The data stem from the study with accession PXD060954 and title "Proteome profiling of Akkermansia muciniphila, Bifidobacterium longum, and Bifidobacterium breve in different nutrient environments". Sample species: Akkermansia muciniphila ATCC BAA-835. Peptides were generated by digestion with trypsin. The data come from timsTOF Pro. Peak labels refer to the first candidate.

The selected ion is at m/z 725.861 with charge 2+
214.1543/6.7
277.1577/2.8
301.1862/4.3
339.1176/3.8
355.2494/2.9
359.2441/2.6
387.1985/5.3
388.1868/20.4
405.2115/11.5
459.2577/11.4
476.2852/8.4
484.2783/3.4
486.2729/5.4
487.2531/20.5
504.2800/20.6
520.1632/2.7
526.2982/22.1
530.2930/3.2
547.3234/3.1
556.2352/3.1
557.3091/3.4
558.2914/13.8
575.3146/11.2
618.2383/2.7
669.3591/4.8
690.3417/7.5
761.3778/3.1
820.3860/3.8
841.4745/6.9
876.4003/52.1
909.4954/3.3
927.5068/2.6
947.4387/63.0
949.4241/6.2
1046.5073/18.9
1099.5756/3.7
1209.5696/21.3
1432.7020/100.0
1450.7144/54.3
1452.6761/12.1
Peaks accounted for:
690.3417  y6
947.4387  y9 +AGE
1046.5073  y10 +V
1209.5696  y11 +Y
405.2115  b3 +QIY
504.2800  b4 +V
575.3146  b5 +A
761.3778  b7 +GE
876.4003  b8 +D
387.1985  b3-H2O
388.1868  b3-NH3
486.2729  b4-H2O
487.2531  b4-NH3
557.3091  b5-H2O
558.2914  b5-NH3
214.1543  a2
476.2852  a4
547.3234  a5
1450.7144  precursor
Candidate: QIYVAGEDSELAR (99%)
Cleavages seen: 6 of 12
Protein match: Sulfate adenylyltransferase subunit 1 (cysN, B2URN7)
Protein's organism: Akkermansia muciniphila
Neutral mass: 1449.707 Da